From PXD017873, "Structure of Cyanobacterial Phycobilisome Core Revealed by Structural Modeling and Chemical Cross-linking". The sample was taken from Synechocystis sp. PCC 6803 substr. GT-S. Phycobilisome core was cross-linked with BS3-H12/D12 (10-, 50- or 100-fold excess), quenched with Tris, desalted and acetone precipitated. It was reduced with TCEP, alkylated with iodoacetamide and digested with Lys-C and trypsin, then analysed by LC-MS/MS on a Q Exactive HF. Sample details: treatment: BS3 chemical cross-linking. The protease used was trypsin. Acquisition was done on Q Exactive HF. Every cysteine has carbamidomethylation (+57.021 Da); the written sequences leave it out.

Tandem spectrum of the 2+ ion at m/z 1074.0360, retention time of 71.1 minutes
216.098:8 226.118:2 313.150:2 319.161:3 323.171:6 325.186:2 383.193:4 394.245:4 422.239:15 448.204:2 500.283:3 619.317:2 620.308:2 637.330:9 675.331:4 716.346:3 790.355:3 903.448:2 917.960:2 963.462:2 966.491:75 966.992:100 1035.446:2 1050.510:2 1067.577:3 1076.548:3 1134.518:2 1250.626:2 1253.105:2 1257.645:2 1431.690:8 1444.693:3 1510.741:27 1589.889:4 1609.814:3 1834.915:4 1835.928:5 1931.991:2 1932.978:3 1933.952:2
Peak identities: y(3) 319.161; y(4) 448.204; y(6) 675.331; y(7) 790.355; y(8) 903.448; y(9) 1050.510; y(11) 1250.626; y(13) 1510.741; y(14) 1609.814; y(16) 1834.915; y(16) 2+ 917.960; y(17) 1931.991; y(17) 2+ 966.491; b(2) 216.098; b(3) 313.150; b(6) 637.330; b(6)-H2O 619.317; b(6)-NH3 620.308; int QP 226.118; int QPP 323.171; int PQV 325.186; int PPQV 422.239; y(17) 2+ 13C 966.992; y(16) 13C 1835.928; y(17) 13C 1932.978
Match: SQPPQVPYSLFIDQVEGDK - confident
Modified residues: none
Molecular formula: C97H147N23O32
Precursor mass error: -0.4 ppm
Matched intensity: 86%
Bonds covered: 11 of 18
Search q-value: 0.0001
Source protein: ATP-dependent zinc metalloprotease FtsH 4 (ftsH4, P73437)
Protein positions: 37-55